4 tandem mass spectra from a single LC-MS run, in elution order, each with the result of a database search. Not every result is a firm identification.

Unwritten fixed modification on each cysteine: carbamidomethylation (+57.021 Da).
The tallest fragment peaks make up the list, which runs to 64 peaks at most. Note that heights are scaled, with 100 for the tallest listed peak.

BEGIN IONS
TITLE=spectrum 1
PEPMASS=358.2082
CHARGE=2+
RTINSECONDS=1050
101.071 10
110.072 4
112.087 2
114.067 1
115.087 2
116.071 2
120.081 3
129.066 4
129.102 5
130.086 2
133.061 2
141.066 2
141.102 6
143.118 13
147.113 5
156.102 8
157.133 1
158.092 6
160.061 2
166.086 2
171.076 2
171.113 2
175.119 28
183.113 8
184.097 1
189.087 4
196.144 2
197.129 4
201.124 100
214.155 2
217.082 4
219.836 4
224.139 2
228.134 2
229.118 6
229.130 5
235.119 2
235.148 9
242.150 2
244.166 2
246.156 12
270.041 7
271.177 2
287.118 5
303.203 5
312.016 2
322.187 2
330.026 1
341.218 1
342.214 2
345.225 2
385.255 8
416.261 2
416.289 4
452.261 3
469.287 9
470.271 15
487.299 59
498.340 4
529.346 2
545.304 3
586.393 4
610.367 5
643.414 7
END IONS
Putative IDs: {"DIAAAVR": "uncertain"}
Peak assignments:
y_1+ 175.12
y_3+ 345.23
y_4+ 416.26
y_5+ 487.30
b_2+ 229.12
y_1-NH3+ 158.09
y_5-NH3+ 470.27
a_2+ 201.12
internal AV-CO 143.12
internal AV 171.11
internal AAV 242.15
imm(R-NH3) 112.09

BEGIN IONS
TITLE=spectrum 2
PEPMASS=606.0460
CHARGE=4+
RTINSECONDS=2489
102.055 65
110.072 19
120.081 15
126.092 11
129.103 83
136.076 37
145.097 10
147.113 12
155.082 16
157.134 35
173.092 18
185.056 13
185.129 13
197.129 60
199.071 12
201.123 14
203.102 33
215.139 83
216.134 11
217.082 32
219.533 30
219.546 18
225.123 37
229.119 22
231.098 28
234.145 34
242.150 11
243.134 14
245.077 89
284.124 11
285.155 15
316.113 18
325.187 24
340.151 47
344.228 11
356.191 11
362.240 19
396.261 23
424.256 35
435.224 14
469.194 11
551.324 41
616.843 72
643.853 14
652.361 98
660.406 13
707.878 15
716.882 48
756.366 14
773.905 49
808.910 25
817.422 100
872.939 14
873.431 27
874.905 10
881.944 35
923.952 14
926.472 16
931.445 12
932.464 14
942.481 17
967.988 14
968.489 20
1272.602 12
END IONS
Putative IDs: {"ELDEATESNEAMGREVNALKSK": "secure"}
Peak assignments:
y_1+ 147.11
y_2+ 234.15
y_3+ 362.24
y_6+ 660.41
y_10++ 551.32
y_11++ 616.84
y_12++ 652.36
y_13++ 716.88
y_14++ 773.91
y_15++ 817.42
y_16++ 881.94
y_17++ 932.46
y_18++ 967.99
b_2+ 243.13
y_1-H2O+ 129.10
y_2-H2O+ 216.13
y_3-H2O+ 344.23
y_12-NH3++ 643.85
y_13-H2O++ 707.88
y_15-NH3++ 808.91
y_16-H2O++ 872.94
y_16-NH3++ 873.43
y_17-NH3++ 923.95
b_2-H2O+ 225.12
b_3-H2O+ 340.15
b_4-H2O+ 469.19
a_1+ 102.06
a_2+ 215.14
internal AT-CO 145.10
internal AT-H2O 155.08
internal AL-CO 157.13
internal AT 173.09
internal AL 185.13
internal ES-H2O 199.07
internal LD-CO 201.12
internal TE-CO 203.10
internal ES 217.08
internal LD 229.12
internal TE 231.10
internal DE 245.08
internal VNA 285.16
internal DEA 316.11
y_18++ isotope 968.49

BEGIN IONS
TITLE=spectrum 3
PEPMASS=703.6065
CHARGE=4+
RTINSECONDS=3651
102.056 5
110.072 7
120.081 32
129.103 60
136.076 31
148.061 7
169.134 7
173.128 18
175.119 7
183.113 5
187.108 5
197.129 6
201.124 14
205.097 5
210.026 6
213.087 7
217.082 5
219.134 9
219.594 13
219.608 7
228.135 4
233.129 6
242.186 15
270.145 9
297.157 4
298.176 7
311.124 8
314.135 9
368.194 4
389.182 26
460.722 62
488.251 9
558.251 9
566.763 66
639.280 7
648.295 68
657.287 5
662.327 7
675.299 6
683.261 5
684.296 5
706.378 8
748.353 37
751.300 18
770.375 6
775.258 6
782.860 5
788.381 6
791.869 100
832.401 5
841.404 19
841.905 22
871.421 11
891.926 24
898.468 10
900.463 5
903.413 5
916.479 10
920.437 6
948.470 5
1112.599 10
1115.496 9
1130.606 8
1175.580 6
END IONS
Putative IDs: {"LKPDTPYTITVSSLYPDGEGGRMTGR": "probable"}
Peak assignments:
y_1+ 175.12
y_9+ 920.44
y_9++ 460.72
y_11++ 566.76
y_12++ 648.30
y_14++ 748.35
y_15++ 791.87
y_16++ 841.40
y_17++ 891.93
y_18++ 948.47
b_2+ 242.19
b_8+ 916.48
b_10+ 1130.61
y_9-NH3+ 903.41
y_11-NH3+ 1115.50
y_11-NH3++ 558.25
y_15-H2O++ 782.86
y_16-H2O++ 832.40
b_8-H2O+ 898.47
b_10-H2O+ 1112.60
internal TV-CO 173.13
internal TV-H2O 183.11
internal VS 187.11
internal TV 201.12
internal PD 213.09
internal DT 217.08
internal PDT 314.14
internal PDTPYT 675.30
imm(E) 102.06
imm(Y) 136.08
y_16++ isotope 841.91

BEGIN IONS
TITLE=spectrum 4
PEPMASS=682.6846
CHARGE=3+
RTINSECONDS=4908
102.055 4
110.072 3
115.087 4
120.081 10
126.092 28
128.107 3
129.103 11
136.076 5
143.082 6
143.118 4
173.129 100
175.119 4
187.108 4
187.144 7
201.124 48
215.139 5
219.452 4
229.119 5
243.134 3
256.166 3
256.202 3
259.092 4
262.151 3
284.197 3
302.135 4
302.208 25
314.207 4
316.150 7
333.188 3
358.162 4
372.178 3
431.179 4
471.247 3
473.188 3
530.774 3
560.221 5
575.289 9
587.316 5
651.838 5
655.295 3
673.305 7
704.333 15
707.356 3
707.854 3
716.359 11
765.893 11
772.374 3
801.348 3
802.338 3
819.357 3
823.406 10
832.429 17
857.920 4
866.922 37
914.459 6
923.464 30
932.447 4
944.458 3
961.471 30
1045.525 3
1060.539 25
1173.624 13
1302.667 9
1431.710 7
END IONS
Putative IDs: {"SLLSDVEELVEKENQASR": "secure"}
Peak assignments:
y_1+ 175.12
y_2+ 262.15
y_3+ 333.19
y_5+ 575.29
y_6+ 704.33
y_7+ 832.43
y_8+ 961.47
y_9+ 1060.54
y_9++ 530.77
y_10+ 1173.62
y_10++ 587.32
y_11+ 1302.67
y_11++ 651.84
y_12+ 1431.71
y_12++ 716.36
y_13++ 765.89
y_14++ 823.41
y_15++ 866.92
y_16++ 923.46
b_2+ 201.12
b_3+ 314.21
y_12-H2O++ 707.36
y_15-H2O++ 857.92
y_16-H2O++ 914.46
a_2+ 173.13
internal EL-CO 215.14
internal VE 229.12
internal EL 243.13
internal EE 259.09
internal SDV 302.14
internal LSD 316.15
internal VEE 358.16
internal EEL 372.18
internal SDVE 431.18
internal VEEL 471.25
internal DVEE 473.19
imm(E) 102.06
y_12-H2O++ isotope 707.85

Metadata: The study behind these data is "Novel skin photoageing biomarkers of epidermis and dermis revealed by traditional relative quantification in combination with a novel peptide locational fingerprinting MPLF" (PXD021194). This sample is of Homo sapiens origin. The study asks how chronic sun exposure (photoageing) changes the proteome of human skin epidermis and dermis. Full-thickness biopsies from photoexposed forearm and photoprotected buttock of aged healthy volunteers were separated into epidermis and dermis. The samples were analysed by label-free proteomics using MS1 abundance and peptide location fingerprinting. The sample was digested using trypsin. Instrument = Q Exactive.